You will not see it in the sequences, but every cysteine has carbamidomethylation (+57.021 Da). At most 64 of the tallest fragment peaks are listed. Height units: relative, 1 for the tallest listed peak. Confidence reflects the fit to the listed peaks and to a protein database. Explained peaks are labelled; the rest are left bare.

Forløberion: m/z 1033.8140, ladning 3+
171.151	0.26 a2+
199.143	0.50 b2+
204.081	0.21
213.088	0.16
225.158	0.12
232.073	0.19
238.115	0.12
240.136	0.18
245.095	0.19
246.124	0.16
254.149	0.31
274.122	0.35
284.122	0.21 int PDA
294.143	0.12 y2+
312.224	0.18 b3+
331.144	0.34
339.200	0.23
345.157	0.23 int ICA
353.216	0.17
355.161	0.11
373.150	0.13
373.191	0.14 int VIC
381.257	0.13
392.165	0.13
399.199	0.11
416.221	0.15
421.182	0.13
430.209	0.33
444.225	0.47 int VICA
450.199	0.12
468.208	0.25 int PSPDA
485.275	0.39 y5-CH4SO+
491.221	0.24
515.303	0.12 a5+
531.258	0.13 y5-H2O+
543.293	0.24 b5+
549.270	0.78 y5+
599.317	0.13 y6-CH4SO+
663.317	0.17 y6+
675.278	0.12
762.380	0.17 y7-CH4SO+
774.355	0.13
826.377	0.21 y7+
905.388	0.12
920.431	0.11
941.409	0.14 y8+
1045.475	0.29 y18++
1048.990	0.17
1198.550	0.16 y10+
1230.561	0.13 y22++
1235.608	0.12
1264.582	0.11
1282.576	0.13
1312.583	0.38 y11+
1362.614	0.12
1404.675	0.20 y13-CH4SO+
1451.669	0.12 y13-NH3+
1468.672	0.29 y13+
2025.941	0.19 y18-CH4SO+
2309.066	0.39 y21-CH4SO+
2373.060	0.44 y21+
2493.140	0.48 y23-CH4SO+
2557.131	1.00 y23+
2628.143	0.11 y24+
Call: VVICAPSPDAPMFVM(ox)GVNEKDYNPGTM(ox)K
Probability: 0.60
Other contenders: VVICAPSPDAPM(ox)FVMGVNEKDYNPGTM(ox)K (prob. 0.35)
Precursor neutral mass: 3098.420 Da

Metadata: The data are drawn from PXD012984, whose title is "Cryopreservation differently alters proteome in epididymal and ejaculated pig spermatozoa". Species sampled: Sus scrofa domesticus. Sample conditions: material: spermatozoa. The proteins had been digested by trypsin. Recorded on TripleTOF 5600.